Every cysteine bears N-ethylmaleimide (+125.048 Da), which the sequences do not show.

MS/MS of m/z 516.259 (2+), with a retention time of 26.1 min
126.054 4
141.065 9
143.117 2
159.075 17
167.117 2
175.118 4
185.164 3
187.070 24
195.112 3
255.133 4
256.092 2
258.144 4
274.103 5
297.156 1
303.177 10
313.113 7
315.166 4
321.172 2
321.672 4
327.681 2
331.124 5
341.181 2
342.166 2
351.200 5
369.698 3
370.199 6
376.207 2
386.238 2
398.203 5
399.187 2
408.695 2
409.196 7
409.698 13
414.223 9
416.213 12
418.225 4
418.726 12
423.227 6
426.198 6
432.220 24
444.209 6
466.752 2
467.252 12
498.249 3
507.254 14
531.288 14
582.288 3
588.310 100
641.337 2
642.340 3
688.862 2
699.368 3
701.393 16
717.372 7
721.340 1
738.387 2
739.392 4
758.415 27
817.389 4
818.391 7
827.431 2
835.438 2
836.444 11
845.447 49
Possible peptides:
  GESGLGVEGAR - 99%
Chemical formula: C41H70N14O17
Monoisotopic mass: 1030.5043 Da
Intensity explained: 70%
Marked peaks:
a2	159.08
y1	175.12
b2	187.07
b3-18	256.09
int(SGL)	258.14
b3	274.10
y3	303.18
b4-18	313.11
int(SGLG)	315.17
b4	331.12
y7^2	351.20
y9-18^2	414.22
a5	416.21
y9^2	423.23
b5-18	426.20
y4	432.22
b5	444.21
parent-18^2	507.25
y5	531.29
b7-18	582.29
y6	588.31
y7	701.39
y8	758.42
y9-18	827.43
y9	845.45

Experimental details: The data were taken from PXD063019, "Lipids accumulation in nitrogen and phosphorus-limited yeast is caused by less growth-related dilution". Species listed for the study: Yarrowia lipolytica and Rhodotorula toruloides. Digestion enzyme: trypsin. Precursors were fragmented using HCD.